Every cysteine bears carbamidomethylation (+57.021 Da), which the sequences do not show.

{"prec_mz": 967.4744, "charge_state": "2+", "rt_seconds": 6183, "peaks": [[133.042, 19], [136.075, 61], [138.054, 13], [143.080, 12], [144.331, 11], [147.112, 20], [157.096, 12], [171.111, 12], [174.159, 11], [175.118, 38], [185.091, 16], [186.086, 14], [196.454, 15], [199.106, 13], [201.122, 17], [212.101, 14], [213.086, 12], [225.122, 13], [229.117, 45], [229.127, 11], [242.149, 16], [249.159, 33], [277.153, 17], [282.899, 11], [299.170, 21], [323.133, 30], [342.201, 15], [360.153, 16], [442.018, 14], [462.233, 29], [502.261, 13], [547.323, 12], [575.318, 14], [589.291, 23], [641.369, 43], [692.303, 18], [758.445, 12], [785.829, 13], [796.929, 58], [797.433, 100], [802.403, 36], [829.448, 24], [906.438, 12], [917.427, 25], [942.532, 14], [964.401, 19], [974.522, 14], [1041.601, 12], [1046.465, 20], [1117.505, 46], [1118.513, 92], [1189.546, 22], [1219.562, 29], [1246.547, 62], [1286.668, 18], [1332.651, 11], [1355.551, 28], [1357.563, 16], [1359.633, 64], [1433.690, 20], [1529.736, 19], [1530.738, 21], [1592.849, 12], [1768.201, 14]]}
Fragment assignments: 175.118 [y1], 502.261 [y4], 589.291 [y5], 802.403 [y8], 917.427 [y9], 1046.465 [y10], 1117.505 [y11], 1246.547 [y12], 1359.633 [y13], 277.153 [b2], 462.233 [b4], 575.318 [b5], 1529.736 [b15], 249.159 [a2], 547.323 [a5], 299.170 [internal LQG], 136.075 [imm Y], 1530.738 [b15 isotope]
Assignment: YLQGILEAEDGGVSPTER
Estimated probability: 0.99
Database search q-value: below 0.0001
Organism: Sparus aurata
Neutral mass: 1932.934 Da

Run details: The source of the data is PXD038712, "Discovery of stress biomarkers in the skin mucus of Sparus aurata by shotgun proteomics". The sample analysed here came from Sparus aurata. Sample details: material: skin mucus; treatment: hypoxia. The digesting enzyme was trypsin. The instrument used was Q Exactive.